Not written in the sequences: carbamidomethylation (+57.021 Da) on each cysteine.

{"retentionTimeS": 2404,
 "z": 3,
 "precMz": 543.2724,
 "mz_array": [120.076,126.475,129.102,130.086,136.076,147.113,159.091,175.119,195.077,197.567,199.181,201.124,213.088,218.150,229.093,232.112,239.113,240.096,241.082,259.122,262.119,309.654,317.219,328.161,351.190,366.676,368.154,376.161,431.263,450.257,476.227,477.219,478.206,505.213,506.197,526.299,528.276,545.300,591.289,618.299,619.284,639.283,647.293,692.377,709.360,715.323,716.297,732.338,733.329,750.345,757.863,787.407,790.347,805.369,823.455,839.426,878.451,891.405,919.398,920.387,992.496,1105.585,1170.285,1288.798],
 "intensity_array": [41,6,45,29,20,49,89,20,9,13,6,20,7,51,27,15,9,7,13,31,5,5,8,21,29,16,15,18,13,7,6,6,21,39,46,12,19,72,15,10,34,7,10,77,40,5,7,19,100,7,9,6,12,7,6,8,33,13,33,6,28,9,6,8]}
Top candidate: QEQHLNWFNNVAK (confidence 0.99)
Monoisotopic mass: 1626.7903 Da; Matched intensity: 70%; Bond coverage: 9 of 12; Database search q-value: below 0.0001; From protein: Uncharacterized protein (SMACR_05325, A0A8S8ZWJ2); Taxon: Sordaria macrospora; Order not shown by the fragments: Q1-H4
What each peak is: y1 147.113, y2 218.150, y3 317.219, y4 431.263, y5 545.300, y6 692.377, y7 878.451, y8 992.496, y9 1105.585, b4++ 262.119, b6 750.345, y1-H2O 129.102, y1-NH3 130.086, y2-NH3 201.124, y5-NH3 528.276, b2-H2O 240.096, b2-NH3 241.082, b3-H2O 368.154, b4-H2O 505.213, b4-NH3 506.197, b5-H2O 618.299, b5-NH3 619.284, b5-H2O++ 309.654, b6-H2O 732.338, b6-NH3 733.329, b6-H2O++ 366.676, b7-NH3 919.398, b10-H2O++ 647.293, internal NN 229.093, internal NNV 328.161, internal FNN 376.161, imm W 159.091

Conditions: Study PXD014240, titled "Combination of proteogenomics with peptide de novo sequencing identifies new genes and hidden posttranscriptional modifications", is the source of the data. Sampled organism(s): Sordaria macrospora. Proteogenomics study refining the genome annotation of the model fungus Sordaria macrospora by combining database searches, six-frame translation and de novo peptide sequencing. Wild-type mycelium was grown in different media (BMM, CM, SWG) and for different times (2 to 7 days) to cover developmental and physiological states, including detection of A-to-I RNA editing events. Sample details: strain: R19027 (wild type); genotype: wild type; genome: PRJNA391581; material: mycelium; time: 7 days; medium: BMM liquid medium; method: trypsin digestion, pH 8. Protease used: trypsin.